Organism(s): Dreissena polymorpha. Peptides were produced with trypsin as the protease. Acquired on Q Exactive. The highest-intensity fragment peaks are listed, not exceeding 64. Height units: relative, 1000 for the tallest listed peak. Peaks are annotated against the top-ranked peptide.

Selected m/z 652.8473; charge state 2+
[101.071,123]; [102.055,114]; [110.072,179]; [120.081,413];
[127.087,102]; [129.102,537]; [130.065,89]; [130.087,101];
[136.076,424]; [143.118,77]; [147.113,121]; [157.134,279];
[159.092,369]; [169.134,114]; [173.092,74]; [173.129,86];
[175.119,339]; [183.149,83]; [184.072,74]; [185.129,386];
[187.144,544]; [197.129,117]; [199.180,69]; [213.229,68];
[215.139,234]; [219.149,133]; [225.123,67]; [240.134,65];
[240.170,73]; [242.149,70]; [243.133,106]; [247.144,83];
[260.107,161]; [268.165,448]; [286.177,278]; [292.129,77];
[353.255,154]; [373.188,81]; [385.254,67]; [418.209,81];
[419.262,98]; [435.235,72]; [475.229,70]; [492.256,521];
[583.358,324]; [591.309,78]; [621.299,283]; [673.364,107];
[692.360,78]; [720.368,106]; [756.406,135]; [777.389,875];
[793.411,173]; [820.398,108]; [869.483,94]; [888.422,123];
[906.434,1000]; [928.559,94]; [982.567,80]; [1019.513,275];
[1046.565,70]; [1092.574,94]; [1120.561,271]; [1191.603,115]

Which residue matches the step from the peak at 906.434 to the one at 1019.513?
Spacing 113.079 -> leucine or isoleucine (L/I), residue mass 113.084.

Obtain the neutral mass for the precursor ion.
M = (m/z − 1.00728) × 2 = 1303.680 Da.

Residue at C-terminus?
R = arginine.

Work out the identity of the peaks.
y1 +R = 175.119; y3 +PY = 435.235; y4 +G = 492.256; y5 +E = 621.299; y6 +V = 720.368; y7 +G = 777.389; y8 +E = 906.434; y9 +I = 1019.513; y10 +T = 1120.561; y11 +A = 1191.603; b2 +LA = 185.129; b3 +T = 286.177; y3-NH3 = 418.209; y4-NH3 = 475.229; y8-H2O = 888.422; b3-H2O = 268.165; a2 = 157.134; int(AT) = 173.092; int(TI-CO) = 187.144; int(TI-H2O) = 197.129; int(TI) = 215.139; int(IE-H2O) = 225.123; int(IE) = 243.133; immonium E = 102.055; immonium Y = 136.076

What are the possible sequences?
LATIEGVEGPYR
Estimated confidence: 0.99
Alternatives: none close

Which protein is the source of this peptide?
Uncharacterized protein (DPMN_002014, A0A9D4RTF1), residues 624 to 635.